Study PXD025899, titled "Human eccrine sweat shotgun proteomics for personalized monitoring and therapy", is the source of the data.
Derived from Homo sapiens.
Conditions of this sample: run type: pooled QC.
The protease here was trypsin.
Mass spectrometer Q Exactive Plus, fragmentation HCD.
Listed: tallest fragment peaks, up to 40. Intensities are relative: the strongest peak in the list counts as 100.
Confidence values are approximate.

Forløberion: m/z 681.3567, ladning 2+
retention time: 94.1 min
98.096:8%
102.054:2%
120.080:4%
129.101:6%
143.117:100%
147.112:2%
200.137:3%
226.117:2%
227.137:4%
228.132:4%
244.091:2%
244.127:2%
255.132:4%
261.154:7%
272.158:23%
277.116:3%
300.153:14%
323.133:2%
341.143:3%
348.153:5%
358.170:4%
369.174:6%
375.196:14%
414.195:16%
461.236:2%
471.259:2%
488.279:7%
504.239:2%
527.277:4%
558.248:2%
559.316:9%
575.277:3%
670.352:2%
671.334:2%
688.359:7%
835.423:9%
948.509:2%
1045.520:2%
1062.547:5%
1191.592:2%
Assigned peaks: 102.054 -> Imm-E | 120.080 -> Imm-F | 129.101 -> y_1-H2O | 143.117 -> a_1 | 147.112 -> y_1 | 200.137 -> int. NL-CO | 228.132 -> int. NL | 244.091 -> int. EN | 244.127 -> y_2-NH3 | 261.154 -> y_2 | 272.158 -> a_2 | 277.116 -> int. FE | 300.153 -> b_2 | 348.153 -> int. FEA | 358.170 -> y_3-NH3 | 375.196 -> y_3 | 414.195 -> b_3 | 461.236 -> int. LFEA | 488.279 -> y_4 | 504.239 -> int. ENLF | 527.277 -> b_4 | 559.316 -> y_5 | 670.352 -> y_6-H2O | 671.334 -> y_6-NH3 | 688.359 -> y_6 | 835.423 -> y_7 | 948.509 -> y_8 | 1045.520 -> y_9-NH3 | 1062.547 -> y_9 | 1191.592 -> y_10
First choice: [Carbamidomethyl]-LENLFEALNNK - 0.90
PTMs: carbamidomethylation on the N-terminus
Formula: C60H96N16O20
Error: +0.1 ppm
Intensity explained: 88%
Cleavages seen: 10 of 10